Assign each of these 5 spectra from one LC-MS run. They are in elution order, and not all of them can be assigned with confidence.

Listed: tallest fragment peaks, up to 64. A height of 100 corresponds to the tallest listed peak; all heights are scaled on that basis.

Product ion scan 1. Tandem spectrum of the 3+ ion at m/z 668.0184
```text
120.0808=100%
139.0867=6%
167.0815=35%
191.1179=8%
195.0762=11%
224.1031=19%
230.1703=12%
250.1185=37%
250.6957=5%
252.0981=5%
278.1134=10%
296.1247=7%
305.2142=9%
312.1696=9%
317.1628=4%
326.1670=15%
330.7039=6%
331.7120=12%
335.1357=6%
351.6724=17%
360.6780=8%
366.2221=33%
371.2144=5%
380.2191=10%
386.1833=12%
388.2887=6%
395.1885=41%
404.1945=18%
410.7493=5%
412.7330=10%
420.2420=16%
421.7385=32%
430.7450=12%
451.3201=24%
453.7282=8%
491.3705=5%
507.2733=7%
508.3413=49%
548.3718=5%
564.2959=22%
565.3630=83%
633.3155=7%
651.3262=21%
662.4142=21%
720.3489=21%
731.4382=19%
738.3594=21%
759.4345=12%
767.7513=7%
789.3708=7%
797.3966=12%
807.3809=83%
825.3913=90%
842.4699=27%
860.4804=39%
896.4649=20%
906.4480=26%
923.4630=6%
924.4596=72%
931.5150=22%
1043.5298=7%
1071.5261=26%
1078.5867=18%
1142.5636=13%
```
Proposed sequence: [TMTpro]-DSGSSSVFAES[Dehydrated]PGGK[TMTpro]
Confidence: highly likely, 90%
Other contenders: n/a
Elemental formula: C74[13C]14H138N18[15N]4O30 | Error: +1.7 ppm | Order not shown by the fragments: none
Annotated peaks:
```text
120.0808=100% immonium F
139.0867=6% S[Dehydrated]P-CO internal
167.0815=35% S[Dehydrated]P internal
191.1179=8% unknown
195.0762=11% unknown
224.1031=19% S[Dehydrated]PG internal
230.1703=12% unknown
250.1185=37% unknown
250.6957=5% unknown
252.0981=5% unknown
278.1134=10% ES[Dehydrated]P-H2O internal
296.1247=7% ES[Dehydrated]P internal
305.2142=9% cleaved tag
312.1696=9% unknown
317.1628=4% unknown
326.1670=15% unknown
330.7039=6% unknown
331.7120=12% y4++
335.1357=6% unknown
351.6724=17% unknown
360.6780=8% unknown
366.2221=33% y5++
371.2144=5% unknown
380.2191=10% unknown
386.1833=12% unknown
388.2887=6% unknown
395.1885=41% unknown
404.1945=18% unknown
410.7493=5% unknown
412.7330=10% unknown
420.2420=16% b1
421.7385=32% y6-H2O++
430.7450=12% y6++
451.3201=24% y1
453.7282=8% unknown
491.3705=5% unknown
507.2733=7% b2
508.3413=49% y2
548.3718=5% unknown
564.2959=22% b3
565.3630=83% y3
633.3155=7% b4-H2O
651.3262=21% b4
662.4142=21% y4
720.3489=21% b5-H2O
731.4382=19% y5
738.3594=21% b5
759.4345=12% unknown
767.7513=7% unknown
789.3708=7% unknown
797.3966=12% a6
807.3809=83% b6-H2O
825.3913=90% b6
842.4699=27% y6-H2O
860.4804=39% y6
896.4649=20% a7
906.4480=26% b7-H2O
923.4630=6% unknown
924.4596=72% b7
931.5150=22% y7
1043.5298=7% a8
1071.5261=26% b8
1078.5867=18% y8
1142.5636=13% b9
```

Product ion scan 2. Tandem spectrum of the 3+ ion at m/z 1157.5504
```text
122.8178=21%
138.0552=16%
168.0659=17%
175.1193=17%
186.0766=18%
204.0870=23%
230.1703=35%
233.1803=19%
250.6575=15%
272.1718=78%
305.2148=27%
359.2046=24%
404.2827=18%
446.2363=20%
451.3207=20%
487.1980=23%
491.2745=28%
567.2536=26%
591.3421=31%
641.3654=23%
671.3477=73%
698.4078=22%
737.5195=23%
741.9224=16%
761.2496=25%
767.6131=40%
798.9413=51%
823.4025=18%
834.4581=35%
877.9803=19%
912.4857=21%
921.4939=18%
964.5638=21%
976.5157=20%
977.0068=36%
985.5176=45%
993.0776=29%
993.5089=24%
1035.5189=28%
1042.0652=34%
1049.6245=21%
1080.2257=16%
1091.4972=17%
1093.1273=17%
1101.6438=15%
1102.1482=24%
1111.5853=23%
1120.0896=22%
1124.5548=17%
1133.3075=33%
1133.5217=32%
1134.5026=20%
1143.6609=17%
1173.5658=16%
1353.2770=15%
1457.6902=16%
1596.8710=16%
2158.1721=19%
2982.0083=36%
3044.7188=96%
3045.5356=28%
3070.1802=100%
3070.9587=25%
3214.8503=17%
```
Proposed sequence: [TMTpro]-K[TMTpro]Q[Deamidated]AEDTISNAS[Phospho]SQLSSPPT[Phospho]SPQSSPR isolated at M+1
Confidence: more likely than not, 80%
Other contenders: [TMTpro]-K[TMTpro]QAEDTISN[Deamidated]AS[Phospho]SQLSSPPT[Phospho]SPQSSPR isolated at M+1 - less likely, 10%
Annotated peaks under the best match:
```text
122.8178=21% unknown
138.0552=16% unknown
168.0659=17% unknown
175.1193=17% y1
186.0766=18% unknown
204.0870=23% unknown
230.1703=35% unknown
233.1803=19% unknown
250.6575=15% unknown
272.1718=78% y2
305.2148=27% cleaved tag
359.2046=24% y3
404.2827=18% unknown
446.2363=20% y4
451.3207=20% unknown
487.1980=23% unknown
491.2745=28% unknown
567.2536=26% y10++
591.3421=31% b5++
641.3654=23% unknown
671.3477=73% y6
698.4078=22% b7++
737.5195=23% b1
741.9224=16% b8++
761.2496=25% unknown
767.6131=40% unknown
798.9413=51% b9++
823.4025=18% unknown
834.4581=35% b10++
877.9803=19% unknown
912.4857=21% b12-H3PO4++
921.4939=18% unknown
964.5638=21% unknown
976.5157=20% b13-H3PO4++
977.0068=36% unknown
985.5176=45% unknown
993.0776=29% unknown
993.5089=24% unknown
1035.5189=28% y10-H3PO4
1042.0652=34% unknown
1049.6245=21% b4-NH3
1080.2257=16% unknown
1091.4972=17% unknown
1093.1273=17% unknown
1101.6438=15% unknown
1102.1482=24% unknown
1111.5853=23% unknown
1120.0896=22% b16-H3PO4++
1124.5548=17% precursor-H3PO4+++
1133.3075=33% unknown
1133.5217=32% unknown
1134.5026=20% unknown
1143.6609=17% unknown
1173.5658=16% unknown
1353.2770=15% unknown
1457.6902=16% unknown
1596.8710=16% b9
2158.1721=19% unknown
2982.0083=36% unknown
3044.7188=96% unknown
3045.5356=28% unknown
3070.1802=100% unknown
3070.9587=25% unknown
3214.8503=17% unknown
```

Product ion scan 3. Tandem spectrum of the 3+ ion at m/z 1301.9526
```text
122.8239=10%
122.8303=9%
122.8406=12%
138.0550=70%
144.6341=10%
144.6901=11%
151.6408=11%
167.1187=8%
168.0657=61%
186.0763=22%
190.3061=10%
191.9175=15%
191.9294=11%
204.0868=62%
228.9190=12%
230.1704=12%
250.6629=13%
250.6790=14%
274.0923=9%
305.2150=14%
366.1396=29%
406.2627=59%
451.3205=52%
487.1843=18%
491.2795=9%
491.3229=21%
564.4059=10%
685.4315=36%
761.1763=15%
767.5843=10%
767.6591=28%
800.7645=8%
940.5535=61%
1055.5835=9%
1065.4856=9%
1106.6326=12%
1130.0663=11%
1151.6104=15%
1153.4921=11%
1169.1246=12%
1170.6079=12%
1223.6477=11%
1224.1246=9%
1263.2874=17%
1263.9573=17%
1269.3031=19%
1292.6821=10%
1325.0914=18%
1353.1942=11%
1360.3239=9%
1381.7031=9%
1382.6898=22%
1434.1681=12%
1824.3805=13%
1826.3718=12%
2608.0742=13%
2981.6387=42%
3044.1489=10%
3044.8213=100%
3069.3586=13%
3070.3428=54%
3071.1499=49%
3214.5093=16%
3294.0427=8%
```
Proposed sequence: [TMTpro]-TPS[Phospho]ELHNDNFSLSTIAEGSHPNDDPSAPHK[TMTpro] isolated at M+1
Confidence: less likely, 15%
Other contenders: [TMTpro]-TPS[Phospho]ELHNDNFSLSTIAEGSHPN[Deamidated]DDPSAPHK[TMTpro] - less likely, 15%; [TMTpro]-TPSELHNDNFSLS[Phospho]TIAEGSHPNDDPSAPHK[TMTpro] isolated at M+1 - less likely, 10%; [TMTpro]-TPS[Phospho]ELHN[Deamidated]DNFSLSTIAEGSHPNDDPSAPHK[TMTpro] - less likely, 5%
Annotated peaks under the best match:
```text
122.8239=10% unknown
122.8303=9% unknown
122.8406=12% unknown
138.0550=70% unknown
144.6341=10% unknown
144.6901=11% unknown
151.6408=11% unknown
167.1187=8% unknown
168.0657=61% unknown
186.0763=22% unknown
190.3061=10% unknown
191.9175=15% unknown
191.9294=11% unknown
204.0868=62% unknown
228.9190=12% unknown
230.1704=12% unknown
250.6629=13% unknown
250.6790=14% unknown
274.0923=9% unknown
305.2150=14% cleaved tag
366.1396=29% unknown
406.2627=59% b1
451.3205=52% y1
487.1843=18% unknown
491.2795=9% unknown
491.3229=21% unknown
564.4059=10% unknown
685.4315=36% y3
761.1763=15% unknown
767.5843=10% unknown
767.6591=28% unknown
800.7645=8% unknown
940.5535=61% y6
1055.5835=9% y7
1065.4856=9% unknown
1106.6326=12% unknown
1130.0663=11% y19-H2O++
1151.6104=15% unknown
1153.4921=11% unknown
1169.1246=12% unknown
1170.6079=12% y8
1223.6477=11% unknown
1224.1246=9% unknown
1263.2874=17% unknown
1263.9573=17% unknown
1269.3031=19% unknown
1292.6821=10% unknown
1325.0914=18% unknown
1353.1942=11% unknown
1360.3239=9% unknown
1381.7031=9% y10
1382.6898=22% unknown
1434.1681=12% unknown
1824.3805=13% unknown
1826.3718=12% unknown
2608.0742=13% unknown
2981.6387=42% unknown
3044.1489=10% unknown
3044.8213=100% unknown
3069.3586=13% unknown
3070.3428=54% unknown
3071.1499=49% unknown
3214.5093=16% unknown
3294.0427=8% unknown
```

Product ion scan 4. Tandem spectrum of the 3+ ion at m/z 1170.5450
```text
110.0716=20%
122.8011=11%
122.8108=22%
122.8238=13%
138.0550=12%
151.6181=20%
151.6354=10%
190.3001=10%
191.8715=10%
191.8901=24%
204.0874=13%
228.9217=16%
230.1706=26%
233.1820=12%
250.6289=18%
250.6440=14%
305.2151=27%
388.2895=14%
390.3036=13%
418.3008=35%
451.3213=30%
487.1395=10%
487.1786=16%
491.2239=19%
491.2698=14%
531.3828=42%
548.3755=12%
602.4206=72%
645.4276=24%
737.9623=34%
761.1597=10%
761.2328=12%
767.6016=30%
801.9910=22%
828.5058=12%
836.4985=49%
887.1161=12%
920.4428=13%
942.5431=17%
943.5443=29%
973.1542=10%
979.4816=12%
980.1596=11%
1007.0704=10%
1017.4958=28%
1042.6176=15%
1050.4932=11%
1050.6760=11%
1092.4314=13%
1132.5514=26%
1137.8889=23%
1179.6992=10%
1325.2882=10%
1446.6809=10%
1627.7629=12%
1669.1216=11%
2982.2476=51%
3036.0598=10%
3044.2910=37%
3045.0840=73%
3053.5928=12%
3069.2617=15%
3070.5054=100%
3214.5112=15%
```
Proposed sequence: [TMTpro]-LLAPEDVK[TMTpro]QS[Phospho]PDEFC[Carbamidomethyl]HSDFEDASQG
Confidence: almost certain, 99%
Other contenders: n/a
Elemental formula: C136[13C]14H228N33[15N]4O55PS | Error: +4.0 ppm | Order not shown by the fragments: P4-D6, S10-C15, H16-G25
Annotated peaks:
```text
110.0716=20% immonium H
122.8011=11% unknown
122.8108=22% unknown
122.8238=13% unknown
138.0550=12% unknown
151.6181=20% unknown
151.6354=10% unknown
190.3001=10% unknown
191.8715=10% unknown
191.8901=24% unknown
204.0874=13% unknown
228.9217=16% unknown
230.1706=26% unknown
233.1820=12% unknown
250.6289=18% unknown
250.6440=14% unknown
305.2151=27% cleaved tag
388.2895=14% unknown
390.3036=13% a1
418.3008=35% b1
451.3213=30% unknown
487.1395=10% unknown
487.1786=16% unknown
491.2239=19% unknown
491.2698=14% unknown
531.3828=42% b2
548.3755=12% unknown
602.4206=72% b3
645.4276=24% unknown
737.9623=34% b8++
761.1597=10% unknown
761.2328=12% unknown
767.6016=30% unknown
801.9910=22% b9++
828.5058=12% unknown
836.4985=49% b10-H3PO4++
887.1161=12% unknown
920.4428=13% unknown
942.5431=17% b12-H3PO4++
943.5443=29% b6
973.1542=10% unknown
979.4816=12% unknown
980.1596=11% unknown
1007.0704=10% b13-H3PO4++
1017.4958=28% unknown
1042.6176=15% b7
1050.4932=11% unknown
1050.6760=11% unknown
1092.4314=13% y10
1132.5514=26% unknown
1137.8889=23% precursor-H3PO4+++
1179.6992=10% unknown
1325.2882=10% unknown
1446.6809=10% unknown
1627.7629=12% unknown
1669.1216=11% unknown
2982.2476=51% unknown
3036.0598=10% unknown
3044.2910=37% unknown
3045.0840=73% unknown
3053.5928=12% unknown
3069.2617=15% unknown
3070.5054=100% unknown
3214.5112=15% unknown
```

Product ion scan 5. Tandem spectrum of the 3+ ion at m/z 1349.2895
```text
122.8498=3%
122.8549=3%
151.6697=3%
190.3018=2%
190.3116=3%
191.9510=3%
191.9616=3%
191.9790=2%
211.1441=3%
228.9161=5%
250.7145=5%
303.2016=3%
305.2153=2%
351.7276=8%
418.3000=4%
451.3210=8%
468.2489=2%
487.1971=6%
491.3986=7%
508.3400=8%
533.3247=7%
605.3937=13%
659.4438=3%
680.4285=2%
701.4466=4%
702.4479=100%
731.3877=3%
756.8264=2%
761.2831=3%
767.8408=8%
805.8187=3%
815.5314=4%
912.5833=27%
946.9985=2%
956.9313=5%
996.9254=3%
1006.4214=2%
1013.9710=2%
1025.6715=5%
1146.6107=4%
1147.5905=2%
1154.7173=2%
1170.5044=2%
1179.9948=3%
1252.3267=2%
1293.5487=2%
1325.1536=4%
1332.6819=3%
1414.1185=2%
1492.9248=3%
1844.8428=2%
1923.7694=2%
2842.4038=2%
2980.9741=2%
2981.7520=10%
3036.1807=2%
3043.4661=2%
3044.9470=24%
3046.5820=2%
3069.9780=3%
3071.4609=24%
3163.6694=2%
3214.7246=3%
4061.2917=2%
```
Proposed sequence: [TMTpro]-LDS[Phospho]ETES[Phospho]DHDDAFLSIM[Oxidation]S[Phospho]PEIQLPLPPGK[TMTpro]
Confidence: less likely, 35%
Other contenders: [TMTpro]-LDS[Phospho]ET[Phospho]ESDHDDAFLSIM[Oxidation]S[Phospho]PEIQLPLPPGK[TMTpro] - less likely, 20%; [TMTpro]-LDSET[Phospho]ES[Phospho]DHDDAFLSIM[Oxidation]S[Phospho]PEIQLPLPPGK[TMTpro] - less likely, 10%; [TMTpro]-LDS[Phospho]ETES[Phospho]DHDDAFLS[Phospho]IM[Oxidation]SPEIQLPLPPGK[TMTpro] - less likely, 10%
Annotated peaks under the best match:
```text
122.8498=3% unknown
122.8549=3% unknown
151.6697=3% unknown
190.3018=2% unknown
190.3116=3% unknown
191.9510=3% unknown
191.9616=3% unknown
191.9790=2% unknown
211.1441=3% LP internal
228.9161=5% unknown
250.7145=5% unknown
303.2016=3% y3++
305.2153=2% cleaved tag
351.7276=8% y4++
418.3000=4% b1
451.3210=8% y1
468.2489=2% PEIQ internal
487.1971=6% unknown
491.3986=7% unknown
508.3400=8% y2
533.3247=7% b2
605.3937=13% y3
659.4438=3% unknown
680.4285=2% unknown
701.4466=4% unknown
702.4479=100% y4
731.3877=3% b4-H3PO4
756.8264=2% unknown
761.2831=3% unknown
767.8408=8% unknown
805.8187=3% b11-H3PO4++
815.5314=4% y5
912.5833=27% y6
946.9985=2% unknown
956.9313=5% unknown
996.9254=3% unknown
1006.4214=2% unknown
1013.9710=2% unknown
1025.6715=5% y7
1146.6107=4% unknown
1147.5905=2% unknown
1154.7173=2% unknown
1170.5044=2% unknown
1179.9948=3% unknown
1252.3267=2% unknown
1293.5487=2% unknown
1325.1536=4% unknown
1332.6819=3% unknown
1414.1185=2% unknown
1492.9248=3% y11
1844.8428=2% unknown
1923.7694=2% unknown
2842.4038=2% unknown
2980.9741=2% unknown
2981.7520=10% unknown
3036.1807=2% unknown
3043.4661=2% unknown
3044.9470=24% unknown
3046.5820=2% unknown
3069.9780=3% unknown
3071.4609=24% unknown
3163.6694=2% unknown
3214.7246=3% unknown
4061.2917=2% unknown
```

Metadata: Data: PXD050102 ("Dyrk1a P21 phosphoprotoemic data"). Material from Mus musculus was analysed. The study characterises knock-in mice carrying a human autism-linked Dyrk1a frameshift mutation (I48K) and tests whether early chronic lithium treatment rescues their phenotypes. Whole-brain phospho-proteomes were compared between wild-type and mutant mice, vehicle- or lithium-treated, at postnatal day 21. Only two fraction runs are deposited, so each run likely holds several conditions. Experimental condition: material: whole brain; time: postnatal day 21; extract: phosphopeptide immunoaffinity enrichment. Protease: trypsin. Peptides were fragmented with HCD and the spectra were recorded on Orbitrap Fusion.